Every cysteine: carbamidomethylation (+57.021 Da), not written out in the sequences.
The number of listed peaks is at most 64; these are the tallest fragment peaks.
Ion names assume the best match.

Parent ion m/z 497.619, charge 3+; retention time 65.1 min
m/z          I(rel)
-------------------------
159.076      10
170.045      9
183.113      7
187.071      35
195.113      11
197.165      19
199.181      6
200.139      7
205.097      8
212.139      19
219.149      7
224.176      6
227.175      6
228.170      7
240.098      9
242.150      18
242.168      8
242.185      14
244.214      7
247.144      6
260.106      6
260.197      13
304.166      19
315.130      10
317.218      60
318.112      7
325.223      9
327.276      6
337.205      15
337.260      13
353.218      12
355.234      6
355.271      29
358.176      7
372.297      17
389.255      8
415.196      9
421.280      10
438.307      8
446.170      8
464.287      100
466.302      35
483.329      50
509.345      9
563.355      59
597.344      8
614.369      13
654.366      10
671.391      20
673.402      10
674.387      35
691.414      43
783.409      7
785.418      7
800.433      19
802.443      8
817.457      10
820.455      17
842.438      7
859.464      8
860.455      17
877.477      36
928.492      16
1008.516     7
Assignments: {"260.197": "y2 +IK", "317.218": "y3 +G", "464.287": "y4 +F", "563.355": "y5 +V", "691.414": "y6 +Q", "820.455": "y7 +E", "877.477": "y8 +G", "1008.516": "y9 +M", "242.185": "b2 +KL", "355.271": "b3 +I", "483.329": "b4 +Q", "242.168": "b4++", "614.369": "b5 +M", "671.391": "b6 +G", "800.433": "b7 +E", "928.492": "b8 +Q", "674.387": "y6-NH3", "802.443": "y7-H2O", "859.464": "y8-H2O", "860.455": "y8-NH3", "224.176": "b2-H2O", "337.260": "b3-H2O", "466.302": "b4-NH3", "597.344": "b5-NH3", "654.366": "b6-NH3", "783.409": "b7-NH3", "327.276": "a3", "159.076": "internal-GE-CO", "187.071": "internal-GE", "199.181": "internal-LI-CO", "205.097": "internal-FG", "219.149": "internal-VF-CO", "227.175": "internal-LI", "242.150": "internal-IQ", "247.144": "internal-VF", "260.106": "internal-QM", "304.166": "internal-VFG", "315.130": "internal-GEQ", "318.112": "internal-MGE", "355.234": "internal-LIQ", "446.170": "internal-QMGE"}
Possible sequences:
- KLIQMGEQVFGIK (firm, 99%)
Formula: C68H115N17O18S; Share of listed intensity explained: 78%; Organism: Entamoeba histolytica

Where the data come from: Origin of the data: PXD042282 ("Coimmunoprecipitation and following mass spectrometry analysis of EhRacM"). The sample derives from Entamoeba histolytica HM-1:IMSS. Sample details: strain: HM-1:IMSS; material: trophozoites; genotype: empty vector (pEhEx-HA mock); treatment: DSP crosslinking; medium: BIS medium; extract: anti-HA co-immunoprecipitation eluate. The peptides come from proteins digested with trypsin. The mass spectrometer was Orbitrap Fusion Lumos.